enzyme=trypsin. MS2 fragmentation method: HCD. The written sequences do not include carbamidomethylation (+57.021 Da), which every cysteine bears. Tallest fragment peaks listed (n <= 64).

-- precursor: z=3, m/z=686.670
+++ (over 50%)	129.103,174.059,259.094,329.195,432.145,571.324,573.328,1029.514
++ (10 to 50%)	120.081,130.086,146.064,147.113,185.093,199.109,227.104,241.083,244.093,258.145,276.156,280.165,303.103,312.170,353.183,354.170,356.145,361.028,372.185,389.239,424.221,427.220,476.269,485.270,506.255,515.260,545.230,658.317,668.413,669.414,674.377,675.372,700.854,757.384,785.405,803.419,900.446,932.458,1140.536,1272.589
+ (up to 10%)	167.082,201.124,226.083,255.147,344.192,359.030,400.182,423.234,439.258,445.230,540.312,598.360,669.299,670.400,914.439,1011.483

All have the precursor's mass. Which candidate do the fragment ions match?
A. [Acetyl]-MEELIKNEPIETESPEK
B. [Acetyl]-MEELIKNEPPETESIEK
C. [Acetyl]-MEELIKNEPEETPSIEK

The answer is C. Totals of matched b and y ions: 14 for A, 16 for B and 19 for C.

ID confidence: 99%
Fragment ions: 147.113 -> y1 +K, 276.156 -> y2 +E, 389.239 -> y3 +I, 476.269 -> y4 +S, 573.328 -> y5 +P, 674.377 -> y6 +T, 803.419 -> y7 +E, 932.458 -> y8 +E, 1029.514 -> y9 +P, 515.260 -> y9++, 1272.589 -> y11 +NE, 700.854 -> y12++ +K, 757.384 -> y13++ +I, 174.059 -> b1 +[Acetyl]-M, 303.103 -> b2 +E, 432.145 -> b3 +E, 545.230 -> b4 +L, 658.317 -> b5 +I, 900.446 -> b7 +KN, 129.103 -> y1-H2O, 130.086 -> y1-NH3, 258.145 -> y2-H2O, 785.405 -> y7-H2O, 914.439 -> y8-H2O, 506.255 -> y9-H2O++, 1140.536 -> y10-H2O, 1011.483 -> b8-H2O, 146.064 -> a1, 167.082 -> internal PS-H2O, 185.093 -> internal PS, 199.109 -> internal TP, 201.124 -> internal SI, 226.083 -> internal NE-H2O, 227.104 -> internal EP, 241.083 -> internal EE-H2O, 244.093 -> internal NE, 259.094 -> internal EE, 356.145 -> internal EPE, 427.220 -> internal PSIE